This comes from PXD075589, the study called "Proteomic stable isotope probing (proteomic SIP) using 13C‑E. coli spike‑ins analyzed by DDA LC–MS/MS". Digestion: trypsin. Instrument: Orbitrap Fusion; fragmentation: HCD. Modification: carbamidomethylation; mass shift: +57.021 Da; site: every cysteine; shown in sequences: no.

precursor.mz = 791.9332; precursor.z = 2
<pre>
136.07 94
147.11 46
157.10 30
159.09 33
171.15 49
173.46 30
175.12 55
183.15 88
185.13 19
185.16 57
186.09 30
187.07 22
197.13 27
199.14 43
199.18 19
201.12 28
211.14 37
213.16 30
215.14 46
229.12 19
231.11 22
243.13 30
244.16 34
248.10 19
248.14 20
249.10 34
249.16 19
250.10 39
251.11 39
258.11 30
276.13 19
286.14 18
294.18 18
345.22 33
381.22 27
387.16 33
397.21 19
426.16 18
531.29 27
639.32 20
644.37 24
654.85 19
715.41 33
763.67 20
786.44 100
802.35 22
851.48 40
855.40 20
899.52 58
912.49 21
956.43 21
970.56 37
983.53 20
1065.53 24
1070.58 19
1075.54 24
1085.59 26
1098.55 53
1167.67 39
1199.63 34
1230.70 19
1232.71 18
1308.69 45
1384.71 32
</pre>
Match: VVGQNDAIAAIADAVR
Posterior probability: 0.99
Next best: none close
PTMs: none
Chemical formula: C67H115N21O23
Precursor error: +2.8 ppm
Backbone bonds with an ion: 11 of 15
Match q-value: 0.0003
Stretches of unproven order: G3-Q4, A12-D13, A14-V15
Ions assigned:
mz,ion
171.15,a2
175.12,y1
199.14,b2
258.11,ADA internal
286.14,DAV internal
345.22,y3
531.29,y5
644.37,y6
715.41,y7
786.44,y8
899.52,y9
970.56,y10
1085.59,y11
1199.63,y12
1384.71,y14